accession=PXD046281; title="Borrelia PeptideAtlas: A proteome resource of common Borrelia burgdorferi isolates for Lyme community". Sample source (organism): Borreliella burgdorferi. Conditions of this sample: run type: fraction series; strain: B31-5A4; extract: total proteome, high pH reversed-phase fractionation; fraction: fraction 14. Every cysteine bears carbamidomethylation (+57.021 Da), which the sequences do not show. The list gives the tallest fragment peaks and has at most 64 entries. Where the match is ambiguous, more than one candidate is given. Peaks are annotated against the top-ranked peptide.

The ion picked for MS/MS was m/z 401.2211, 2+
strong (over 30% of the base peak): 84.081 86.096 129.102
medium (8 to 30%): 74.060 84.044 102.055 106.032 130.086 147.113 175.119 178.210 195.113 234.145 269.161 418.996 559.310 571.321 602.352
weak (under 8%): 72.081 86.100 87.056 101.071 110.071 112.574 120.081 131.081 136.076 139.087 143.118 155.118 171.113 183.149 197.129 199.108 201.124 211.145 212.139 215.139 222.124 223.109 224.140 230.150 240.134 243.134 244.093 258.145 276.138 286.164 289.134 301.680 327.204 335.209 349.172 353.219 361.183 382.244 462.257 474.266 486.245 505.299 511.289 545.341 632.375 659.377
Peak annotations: 147.113 (y1 +K); 234.145 (y2 +S); 349.172 (y3 +N[Deamidated]); 559.310 (y5 +IP); 243.134 (b2 +[Acetyl]-LS); 129.102 (y1-H2O); 130.086 (y1-NH3); 215.139 (a2); 84.081 (K-NH3 immonium); 86.096 (L/I immonium)
Candidates, best first:
#1 [Acetyl]-LSIPN[Deamidated]SK (prob. 98%)
Calculated monoisotopic mass: 800.4280 Da
Error: -0.4 ppm
Order taken from the database: L1-S2, I3-P4